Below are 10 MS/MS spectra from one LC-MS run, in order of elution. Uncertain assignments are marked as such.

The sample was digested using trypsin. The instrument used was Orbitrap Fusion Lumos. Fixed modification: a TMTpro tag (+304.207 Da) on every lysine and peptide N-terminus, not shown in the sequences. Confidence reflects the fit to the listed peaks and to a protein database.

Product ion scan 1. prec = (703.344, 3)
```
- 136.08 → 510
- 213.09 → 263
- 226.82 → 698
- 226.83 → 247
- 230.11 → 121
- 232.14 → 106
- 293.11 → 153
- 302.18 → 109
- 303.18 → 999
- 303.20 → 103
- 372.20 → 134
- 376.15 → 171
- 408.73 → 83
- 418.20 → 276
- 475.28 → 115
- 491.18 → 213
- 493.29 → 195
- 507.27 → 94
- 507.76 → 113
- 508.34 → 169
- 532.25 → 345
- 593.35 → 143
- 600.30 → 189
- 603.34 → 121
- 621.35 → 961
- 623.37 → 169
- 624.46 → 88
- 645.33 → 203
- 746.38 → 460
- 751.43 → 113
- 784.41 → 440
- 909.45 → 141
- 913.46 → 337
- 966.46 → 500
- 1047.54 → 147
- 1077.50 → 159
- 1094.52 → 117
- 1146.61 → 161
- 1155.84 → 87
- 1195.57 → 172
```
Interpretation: STQYETQGYTINN(+0.98)AGR [secure]
Ion assignments:
232.14,y(2)
303.18,y(3)
418.20,y(4)
532.25,y(5)
645.33,y(6)
746.38,y(7)
909.45,y(8)
966.46,y(9)
1094.52,y(10)
1195.57,y(11)
493.29,b(2)
621.35,b(3)
784.41,b(4)
913.46,b(5)
1077.50,y(10)-NH3
475.28,b(2)-H2O
603.34,b(3)-H2O
593.35,a(3)
230.11,internal TQ
293.11,internal YE
136.08,immonium Y

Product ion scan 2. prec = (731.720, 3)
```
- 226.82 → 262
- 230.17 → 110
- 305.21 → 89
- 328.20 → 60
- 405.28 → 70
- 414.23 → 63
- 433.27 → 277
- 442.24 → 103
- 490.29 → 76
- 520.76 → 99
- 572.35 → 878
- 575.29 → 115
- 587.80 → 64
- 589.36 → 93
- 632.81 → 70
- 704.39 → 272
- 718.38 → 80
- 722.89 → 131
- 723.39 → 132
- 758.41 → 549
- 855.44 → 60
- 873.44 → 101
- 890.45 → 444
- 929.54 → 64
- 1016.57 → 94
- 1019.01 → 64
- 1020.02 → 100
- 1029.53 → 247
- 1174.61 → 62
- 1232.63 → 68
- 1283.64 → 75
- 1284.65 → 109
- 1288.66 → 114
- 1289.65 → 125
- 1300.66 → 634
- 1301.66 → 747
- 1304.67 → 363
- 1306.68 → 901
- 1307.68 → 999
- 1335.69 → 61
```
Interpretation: NNAGGHANHSLFW(+31.99)K [uncertain]
Ion assignments:
929.54,y(4)
1016.57,y(5)
718.38,b(5)
855.44,b(6)
520.76,b(8)²⁺
632.81,b(10)²⁺
305.21,tag ion

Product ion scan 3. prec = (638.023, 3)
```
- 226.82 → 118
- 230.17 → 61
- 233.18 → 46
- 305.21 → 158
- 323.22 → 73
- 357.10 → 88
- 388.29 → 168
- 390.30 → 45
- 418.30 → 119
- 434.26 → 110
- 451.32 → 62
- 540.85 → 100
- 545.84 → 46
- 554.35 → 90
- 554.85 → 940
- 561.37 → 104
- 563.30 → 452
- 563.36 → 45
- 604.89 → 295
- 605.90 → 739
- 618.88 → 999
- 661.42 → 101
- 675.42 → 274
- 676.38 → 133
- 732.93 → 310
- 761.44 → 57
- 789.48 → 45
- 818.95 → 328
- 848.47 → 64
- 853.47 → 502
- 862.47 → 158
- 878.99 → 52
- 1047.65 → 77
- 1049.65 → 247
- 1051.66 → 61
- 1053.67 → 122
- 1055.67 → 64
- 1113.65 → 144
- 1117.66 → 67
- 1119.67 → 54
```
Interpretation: EEIKQIDGDSVA [secure]
Ion assignments:
434.26,b(1)
563.30,b(2)
676.38,b(3)
554.85,b(4)²⁺
618.88,b(5)²⁺
675.42,b(6)²⁺
732.93,b(7)²⁺
761.44,b(8)²⁺
818.95,b(9)²⁺
862.47,b(10)²⁺
545.84,b(4)-H2O²⁺
853.47,b(10)-H2O²⁺
561.37,internal KQ
789.48,internal KQID
305.21,tag ion

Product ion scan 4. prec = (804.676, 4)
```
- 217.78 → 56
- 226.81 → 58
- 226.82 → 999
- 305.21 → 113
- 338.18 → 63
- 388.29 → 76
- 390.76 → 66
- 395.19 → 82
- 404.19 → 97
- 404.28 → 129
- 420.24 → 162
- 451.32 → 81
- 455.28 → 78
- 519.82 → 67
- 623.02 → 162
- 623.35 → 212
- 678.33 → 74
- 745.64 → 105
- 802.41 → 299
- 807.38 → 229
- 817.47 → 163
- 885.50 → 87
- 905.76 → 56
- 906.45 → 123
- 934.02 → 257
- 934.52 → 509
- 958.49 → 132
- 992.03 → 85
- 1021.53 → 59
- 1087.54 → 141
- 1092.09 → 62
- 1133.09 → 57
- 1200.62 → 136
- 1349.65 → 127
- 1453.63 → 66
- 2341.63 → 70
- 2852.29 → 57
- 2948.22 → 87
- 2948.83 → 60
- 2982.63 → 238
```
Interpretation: N(+0.98)NGSEVQSLDPHKIEGVPESNISR [favoured] / NN(+0.98)GSEVQSLDPHKIEGVPESNISR [outside chance]
Ion assignments (first sequence):
802.41,y(7)
958.49,y(9)
1087.54,y(10)
1200.62,y(11)
885.50,y(13)²⁺
934.02,y(14)²⁺
623.02,y(14)³⁺
420.24,b(1)
678.33,b(4)
807.38,b(5)
906.45,b(6)
1349.65,b(10)
305.21,tag ion
623.35,y(14)³⁺ 13C
934.52,y(14)²⁺ 13C

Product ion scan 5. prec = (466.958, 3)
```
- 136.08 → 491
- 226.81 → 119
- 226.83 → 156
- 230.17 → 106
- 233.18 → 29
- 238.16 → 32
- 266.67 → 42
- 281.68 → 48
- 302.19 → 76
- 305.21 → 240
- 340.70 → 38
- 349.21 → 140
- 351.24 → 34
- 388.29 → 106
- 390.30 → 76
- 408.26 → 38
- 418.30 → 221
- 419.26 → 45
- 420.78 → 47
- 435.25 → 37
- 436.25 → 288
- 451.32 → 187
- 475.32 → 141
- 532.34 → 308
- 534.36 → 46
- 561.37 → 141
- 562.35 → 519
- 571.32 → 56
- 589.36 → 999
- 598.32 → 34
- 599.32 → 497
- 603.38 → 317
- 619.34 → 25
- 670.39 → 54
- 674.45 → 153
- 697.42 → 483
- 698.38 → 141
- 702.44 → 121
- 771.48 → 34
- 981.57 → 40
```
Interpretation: IGGGIYT(-18.01)K [probable]
Ion assignments:
451.32,y(1)
534.36,y(2)
697.42,y(3)
349.21,y(3)²⁺
981.57,y(7)
418.30,b(1)
475.32,b(2)
532.34,b(3)
589.36,b(4)
702.44,b(5)
340.70,y(3)-NH3²⁺
390.30,a(1)
561.37,a(4)
674.45,a(5)
136.08,immonium Y
305.21,tag ion

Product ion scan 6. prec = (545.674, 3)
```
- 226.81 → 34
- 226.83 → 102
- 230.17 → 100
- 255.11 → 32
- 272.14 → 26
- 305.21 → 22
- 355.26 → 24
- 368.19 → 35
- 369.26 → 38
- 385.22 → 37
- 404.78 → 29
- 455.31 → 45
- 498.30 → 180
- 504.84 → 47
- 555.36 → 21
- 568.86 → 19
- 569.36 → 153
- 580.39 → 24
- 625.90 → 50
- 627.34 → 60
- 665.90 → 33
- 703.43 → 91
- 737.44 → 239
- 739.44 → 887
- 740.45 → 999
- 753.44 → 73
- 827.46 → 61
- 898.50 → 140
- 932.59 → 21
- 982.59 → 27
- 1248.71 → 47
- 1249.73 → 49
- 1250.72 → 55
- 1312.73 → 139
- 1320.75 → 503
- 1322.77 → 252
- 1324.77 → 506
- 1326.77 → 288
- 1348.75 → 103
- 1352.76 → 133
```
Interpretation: KATVELLN(-17.03)R [favoured]
Ion assignments:
272.14,y(2)
385.22,y(3)
498.30,y(4)
627.34,y(5)
827.46,y(7)
898.50,y(8)
369.26,b(1)²⁺
404.78,b(2)²⁺
455.31,b(3)²⁺
504.84,b(4)²⁺
569.36,b(5)²⁺
625.90,b(6)²⁺
255.11,y(2)-NH3
368.19,y(3)-NH3
305.21,tag ion

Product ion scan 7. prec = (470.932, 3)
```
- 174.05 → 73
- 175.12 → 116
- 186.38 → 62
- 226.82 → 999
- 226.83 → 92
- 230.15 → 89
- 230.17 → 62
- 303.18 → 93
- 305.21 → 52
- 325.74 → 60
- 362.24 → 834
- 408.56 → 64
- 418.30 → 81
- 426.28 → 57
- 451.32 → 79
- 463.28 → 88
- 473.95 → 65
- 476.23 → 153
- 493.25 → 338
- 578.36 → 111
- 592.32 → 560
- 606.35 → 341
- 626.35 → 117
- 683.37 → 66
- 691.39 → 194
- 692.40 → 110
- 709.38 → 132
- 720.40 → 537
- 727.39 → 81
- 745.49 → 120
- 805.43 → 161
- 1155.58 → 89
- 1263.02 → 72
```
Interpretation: GPFNVVW(+3.99)QR [probable]
Ion assignments:
175.12,y(1)
303.18,y(2)
493.25,y(3)
592.32,y(4)
691.39,y(5)
805.43,y(6)
362.24,b(1)
606.35,b(3)
720.40,b(4)
476.23,y(3)-NH3
578.36,a(3)
692.40,a(4)
305.21,tag ion

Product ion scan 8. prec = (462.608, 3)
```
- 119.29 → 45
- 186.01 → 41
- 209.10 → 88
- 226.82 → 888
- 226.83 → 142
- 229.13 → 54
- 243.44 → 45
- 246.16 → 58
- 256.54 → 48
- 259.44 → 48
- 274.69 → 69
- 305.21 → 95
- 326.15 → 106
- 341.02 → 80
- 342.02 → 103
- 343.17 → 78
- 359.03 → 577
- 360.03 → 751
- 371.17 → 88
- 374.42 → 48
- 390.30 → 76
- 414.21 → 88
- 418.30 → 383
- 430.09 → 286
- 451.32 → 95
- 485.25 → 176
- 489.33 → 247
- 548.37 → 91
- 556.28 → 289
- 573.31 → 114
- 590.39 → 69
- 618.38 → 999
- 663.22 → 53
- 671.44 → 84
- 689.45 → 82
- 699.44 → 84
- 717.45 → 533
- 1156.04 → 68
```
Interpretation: LAEVLAAAN(-17.03)AR [favoured]
Ion assignments:
246.16,y(2)
343.17,y(3)
414.21,y(4)
485.25,y(5)
556.28,y(6)
418.30,b(1)
489.33,b(2)
618.38,b(3)
717.45,b(4)
229.13,y(2)-NH3
326.15,y(3)-NH3
699.44,b(4)-H2O
390.30,a(1)
590.39,a(3)
689.45,a(4)
305.21,tag ion

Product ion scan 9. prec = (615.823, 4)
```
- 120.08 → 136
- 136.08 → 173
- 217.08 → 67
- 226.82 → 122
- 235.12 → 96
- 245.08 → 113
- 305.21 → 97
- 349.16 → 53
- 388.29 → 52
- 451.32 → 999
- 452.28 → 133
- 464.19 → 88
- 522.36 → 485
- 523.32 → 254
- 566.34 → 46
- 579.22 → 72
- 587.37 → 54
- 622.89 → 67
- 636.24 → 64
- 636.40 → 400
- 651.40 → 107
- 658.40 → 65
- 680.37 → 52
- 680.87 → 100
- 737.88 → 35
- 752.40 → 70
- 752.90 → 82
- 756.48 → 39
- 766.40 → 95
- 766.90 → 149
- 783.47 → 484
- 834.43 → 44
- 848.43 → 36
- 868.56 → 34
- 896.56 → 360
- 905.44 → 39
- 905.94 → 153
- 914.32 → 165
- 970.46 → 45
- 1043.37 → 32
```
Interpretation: FAIFIPHNDN(+0.98)GYDEAK [probable] / FAIFIPHN(+0.98)DNGYDEAK [outside chance]
Ion assignments (first sequence):
451.32,y(1)
522.36,y(2)
651.40,y(3)
452.28,b(1)
523.32,b(2)
636.40,b(3)
783.47,b(4)
896.56,b(5)
680.37,b(9)²⁺
737.88,b(10)²⁺
766.40,b(11)²⁺
905.44,b(13)²⁺
868.56,a(5)
217.08,internal DE-CO
235.12,internal PH
245.08,internal DE
349.16,internal PHN
464.19,internal PHND
579.22,internal PHNDN(+0.98)
636.24,internal PHNDN(+0.98)G
120.08,immonium F
136.08,immonium Y
305.21,tag ion
766.90,b(11)²⁺ 13C

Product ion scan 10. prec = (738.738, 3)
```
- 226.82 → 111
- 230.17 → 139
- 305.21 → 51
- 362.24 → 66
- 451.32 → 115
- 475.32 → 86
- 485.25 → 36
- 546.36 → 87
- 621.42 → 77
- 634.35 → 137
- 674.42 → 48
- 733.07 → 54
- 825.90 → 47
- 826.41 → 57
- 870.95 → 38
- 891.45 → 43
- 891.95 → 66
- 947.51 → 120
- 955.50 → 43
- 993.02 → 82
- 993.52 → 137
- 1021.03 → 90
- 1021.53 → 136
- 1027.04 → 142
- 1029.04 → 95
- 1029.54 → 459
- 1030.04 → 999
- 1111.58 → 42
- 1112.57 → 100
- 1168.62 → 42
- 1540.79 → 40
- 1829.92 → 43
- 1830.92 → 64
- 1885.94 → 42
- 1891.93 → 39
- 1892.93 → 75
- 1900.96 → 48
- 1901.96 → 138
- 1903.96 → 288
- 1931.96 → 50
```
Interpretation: unknown